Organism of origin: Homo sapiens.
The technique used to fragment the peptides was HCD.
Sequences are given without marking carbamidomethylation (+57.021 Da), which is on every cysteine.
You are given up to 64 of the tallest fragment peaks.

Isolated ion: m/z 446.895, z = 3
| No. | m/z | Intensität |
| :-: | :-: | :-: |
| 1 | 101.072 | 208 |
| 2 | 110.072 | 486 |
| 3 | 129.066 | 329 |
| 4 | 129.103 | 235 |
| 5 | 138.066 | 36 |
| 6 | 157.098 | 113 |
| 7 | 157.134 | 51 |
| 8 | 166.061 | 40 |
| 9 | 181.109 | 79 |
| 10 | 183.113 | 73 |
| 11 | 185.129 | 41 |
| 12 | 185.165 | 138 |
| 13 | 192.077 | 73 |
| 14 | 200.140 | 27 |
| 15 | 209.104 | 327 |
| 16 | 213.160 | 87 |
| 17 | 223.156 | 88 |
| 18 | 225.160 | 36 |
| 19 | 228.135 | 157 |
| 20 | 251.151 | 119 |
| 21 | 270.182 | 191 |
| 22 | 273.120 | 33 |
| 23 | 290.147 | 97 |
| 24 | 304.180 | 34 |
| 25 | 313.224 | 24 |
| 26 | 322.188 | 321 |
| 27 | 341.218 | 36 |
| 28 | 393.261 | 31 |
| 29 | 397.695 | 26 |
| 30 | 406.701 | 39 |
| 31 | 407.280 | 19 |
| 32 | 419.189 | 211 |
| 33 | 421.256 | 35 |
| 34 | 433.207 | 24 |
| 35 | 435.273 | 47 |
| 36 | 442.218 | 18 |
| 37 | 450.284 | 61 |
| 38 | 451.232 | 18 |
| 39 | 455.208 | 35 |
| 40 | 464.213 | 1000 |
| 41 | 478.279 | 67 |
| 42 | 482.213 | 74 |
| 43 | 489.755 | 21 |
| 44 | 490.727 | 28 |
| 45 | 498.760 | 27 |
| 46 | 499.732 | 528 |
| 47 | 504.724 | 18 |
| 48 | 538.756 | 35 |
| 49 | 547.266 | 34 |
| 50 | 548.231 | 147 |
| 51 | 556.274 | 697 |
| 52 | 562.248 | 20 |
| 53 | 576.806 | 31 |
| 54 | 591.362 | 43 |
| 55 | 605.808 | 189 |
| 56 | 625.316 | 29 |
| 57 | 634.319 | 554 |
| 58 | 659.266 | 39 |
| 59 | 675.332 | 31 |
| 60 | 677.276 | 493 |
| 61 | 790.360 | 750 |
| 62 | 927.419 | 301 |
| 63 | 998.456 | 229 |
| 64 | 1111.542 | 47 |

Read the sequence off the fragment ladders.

The precursor ion (m/z 446.895, charge 3+) has a neutral mass of 1337.663 Da.

In the y series, reading runs from the C-terminus and begins at water plus a proton (19.018):
y2 290.147: +271.129 = possibly D + R (order not shown)
y3 419.189: +129.042 = E
y4 548.231: +129.042 = E
y5 677.276: +129.045 = E
y6 790.360: +113.084 = L/I
y7 927.419: +137.059 = H
y8 998.456: +71.037 = A
y9 1111.542: +113.086 = L/I
Gap from the last y ion to MH+: 227.13 = possibly A + R, or L/I + N, or Q + V (order not shown)

The b ions, taken from the N-terminus, build up from a proton (1.007):
b ion 129.066: +128.059 = possibly Q, or A + G (order not shown)
b ion 228.135: +99.069 = V
b ion 341.218: +113.083 = L/I

The steps fix [128.059 Da]VLAHLEEE[271.129 Da], where a mass stands for residues that they leave open. Any L could be I.

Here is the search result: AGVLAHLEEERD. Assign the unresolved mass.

The gap of 128.059 is AG, calculated 128.059.
The gap of 271.129 is RD, calculated 271.128.
Calculated mass 1337.658 Da; observed 1337.663 Da.

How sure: confident, 99%
Ion assignments:
mz,ion
290.147,y2
419.189,y3
548.231,y4
677.276,y5
790.360,y6
927.419,y7
464.213,y7²⁺
998.456,y8
499.732,y8²⁺
1111.542,y9
556.274,y9²⁺
605.808,y10²⁺
634.319,y11²⁺
129.066,b2
228.135,b3
341.218,b4
273.120,y2-NH3
659.266,y5-H2O
455.208,y7-H2O²⁺
490.727,y8-H2O²⁺
547.266,y9-H2O²⁺
625.316,y11-H2O²⁺
101.072,a2
200.140,a3
313.224,a4
129.103,internal GV-CO
157.098,internal GV
157.134,internal LA-CO
181.109,internal AH-CO
185.129,internal LA
185.165,internal VL-CO
209.104,internal AH
213.160,internal VL
223.156,internal HL-CO
251.151,internal HL
270.182,internal GVL
322.188,internal LAH
421.256,internal VLAH
435.273,internal LAHL
451.232,internal AHLE
110.072,H immonium